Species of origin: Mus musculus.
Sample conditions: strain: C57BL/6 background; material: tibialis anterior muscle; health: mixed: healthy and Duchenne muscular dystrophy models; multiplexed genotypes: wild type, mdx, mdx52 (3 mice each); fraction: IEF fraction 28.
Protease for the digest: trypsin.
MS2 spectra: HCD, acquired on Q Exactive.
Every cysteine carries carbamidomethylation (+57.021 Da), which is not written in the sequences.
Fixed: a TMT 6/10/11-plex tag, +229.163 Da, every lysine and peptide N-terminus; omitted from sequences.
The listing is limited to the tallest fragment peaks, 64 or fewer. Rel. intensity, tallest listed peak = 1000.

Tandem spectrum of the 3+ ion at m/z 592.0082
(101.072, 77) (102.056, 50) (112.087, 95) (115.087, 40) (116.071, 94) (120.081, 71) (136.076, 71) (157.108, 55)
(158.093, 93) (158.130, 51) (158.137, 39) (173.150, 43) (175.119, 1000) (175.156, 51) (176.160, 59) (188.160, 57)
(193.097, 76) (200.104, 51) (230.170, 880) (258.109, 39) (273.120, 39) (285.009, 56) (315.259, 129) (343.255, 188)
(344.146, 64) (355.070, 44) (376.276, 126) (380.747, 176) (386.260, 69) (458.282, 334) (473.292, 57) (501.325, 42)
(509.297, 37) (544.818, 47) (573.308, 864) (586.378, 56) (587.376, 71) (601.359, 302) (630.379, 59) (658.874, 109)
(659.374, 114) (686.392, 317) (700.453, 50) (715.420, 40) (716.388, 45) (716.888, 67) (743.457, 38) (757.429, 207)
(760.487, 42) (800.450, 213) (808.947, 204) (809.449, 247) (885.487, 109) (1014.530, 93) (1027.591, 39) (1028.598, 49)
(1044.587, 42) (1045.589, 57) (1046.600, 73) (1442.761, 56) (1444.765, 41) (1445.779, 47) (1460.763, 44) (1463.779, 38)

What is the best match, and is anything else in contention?
  IDDLAQEIKDR, probability 0.99

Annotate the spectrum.
101.072 is imm(Q), 102.056 is imm(E), 112.087 is imm(R-NH3), 157.108 is y_1-H2O, 158.093 is y_1-NH3, 175.119 is y_1, 200.104 is int AQ, 230.170 is whole tag, 258.109 is int QE, 273.120 is y_2-NH3, 315.259 is a_1, 343.255 is b_1, 344.146 is int DDL, 380.747 is y_4++, 458.282 is b_2, 473.292 is int KD, 509.297 is y_6++, 544.818 is y_7++, 573.308 is b_3, 586.378 is int IKD, 601.359 is y_8++, 630.379 is y_3-NH3, 658.874 is y_9++, 659.374 is y_9++ iso1, 686.392 is b_4, 715.420 is int EIKD, 716.388 is y_10++, 716.888 is y_10++ iso1, 743.457 is y_4-NH3, 757.429 is b_5, 760.487 is y_4, 800.450 is b_10++, 885.487 is b_6, 1014.530 is b_7

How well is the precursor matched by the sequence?
Against the calculated m/z of 592.0085, the error is -0.6 ppm.

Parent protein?
Laminin subunit alpha-2 (Lama2, Q60675), residues 1870 to 1880.